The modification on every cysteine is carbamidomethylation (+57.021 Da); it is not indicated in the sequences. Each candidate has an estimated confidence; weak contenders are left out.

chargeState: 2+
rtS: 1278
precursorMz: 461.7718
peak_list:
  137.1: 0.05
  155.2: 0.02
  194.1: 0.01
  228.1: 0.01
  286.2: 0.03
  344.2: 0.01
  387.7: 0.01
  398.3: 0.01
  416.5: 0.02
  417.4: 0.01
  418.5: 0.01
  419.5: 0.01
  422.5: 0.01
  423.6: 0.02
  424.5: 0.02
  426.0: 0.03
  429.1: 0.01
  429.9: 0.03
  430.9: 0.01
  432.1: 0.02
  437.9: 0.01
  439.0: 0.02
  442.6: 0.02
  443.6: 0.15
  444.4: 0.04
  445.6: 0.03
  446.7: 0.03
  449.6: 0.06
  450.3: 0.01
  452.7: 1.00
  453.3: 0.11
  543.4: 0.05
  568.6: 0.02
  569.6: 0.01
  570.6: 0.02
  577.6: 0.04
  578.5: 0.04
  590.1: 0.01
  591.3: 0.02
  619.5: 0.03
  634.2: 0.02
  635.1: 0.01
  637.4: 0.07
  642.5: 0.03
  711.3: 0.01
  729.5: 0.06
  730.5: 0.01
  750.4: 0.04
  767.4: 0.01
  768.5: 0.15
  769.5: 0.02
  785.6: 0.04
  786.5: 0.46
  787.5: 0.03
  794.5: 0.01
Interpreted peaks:
y2 286.2
prec-H2O++ 452.7
y5 543.4
b7-H2O 619.5
b7 637.4
y6 642.5
y7 729.5
y7 M+1 730.5
b8-H2O 750.4
b8 768.5
y8 786.5
y8 M+1 787.5
Best match: K[+8.0142]GSVSGLMK[+8.0142] - 99%
Molecular formula: C26[13C]12H71N7[15N]4O12S
Calculated mass: 921.5288 Da
Bond coverage: 6 of 8
Protein match: Phenylalanine--tRNA ligase alpha subunit (pheS, A6QG39)
Protein positions: 38-46
Taxon: Staphylococcus aureus
Measured neutral mass: 921.529 Da
Order taken from the database: S5-L7

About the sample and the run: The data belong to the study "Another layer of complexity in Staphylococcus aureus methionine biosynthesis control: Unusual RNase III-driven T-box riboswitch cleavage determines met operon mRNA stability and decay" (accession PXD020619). The origin of the sample is Staphylococcus aureus subsp. aureus str. Newman. Protein digestion was performed with trypsin. Fragmentation method: CID. Expect fragment mass errors of up to 0.5 m/z.